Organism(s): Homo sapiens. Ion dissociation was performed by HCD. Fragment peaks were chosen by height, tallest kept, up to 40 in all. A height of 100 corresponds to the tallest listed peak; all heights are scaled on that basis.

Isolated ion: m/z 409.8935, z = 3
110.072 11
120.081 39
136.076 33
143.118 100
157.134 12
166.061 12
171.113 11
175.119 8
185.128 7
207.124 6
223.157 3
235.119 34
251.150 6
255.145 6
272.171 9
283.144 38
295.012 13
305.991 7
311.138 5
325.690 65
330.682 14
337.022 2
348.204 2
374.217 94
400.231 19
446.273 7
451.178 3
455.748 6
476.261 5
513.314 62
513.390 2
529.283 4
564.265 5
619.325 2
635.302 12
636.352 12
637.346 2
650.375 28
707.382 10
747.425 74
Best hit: GIFYPHLQPR
Confidence: confident, 99%
PTMs: none | Elemental formula: C59H86N16O13 | Precursor mass error: +2.1 ppm | Share of listed intensity explained: 85% | Cleavages seen: 8 of 9 | Protein match: Sorting nexin-24 (SNX24, Q9Y343) | Residues: 160-169 | Taxon: Homo sapiens | Neutral mass: 1226.659 Da
Explained peaks:
110.072 11 imm(H)
120.081 39 imm(F)
136.076 33 imm(Y)
143.118 100 a(2)
157.134 12 ?
166.061 12 ?
171.113 11 b(2)
175.119 8 y(1)
185.128 7 ?
207.124 6 internal PH-CO
223.157 3 internal HL-CO
235.119 34 internal PH
251.150 6 internal HL
255.145 6 y(2)-NH3
272.171 9 y(2)
283.144 38 internal FY-CO
295.012 13 ?
305.991 7 ?
311.138 5 internal FY
325.690 65 y(5)^2
330.682 14 ?
337.022 2 ?
348.204 2 internal PHL
374.217 94 y(6)^2
400.231 19 y(3)
446.273 7 ?
451.178 3 ?
455.748 6 y(7)^2
476.261 5 internal PHLQ
513.314 62 y(4)
513.390 2 ?
529.283 4 y(8)^2
564.265 5 ?
619.325 2 ?
635.302 12 ?
636.352 12 ?
637.346 2 ?
650.375 28 y(5)
707.382 10 ?
747.425 74 y(6)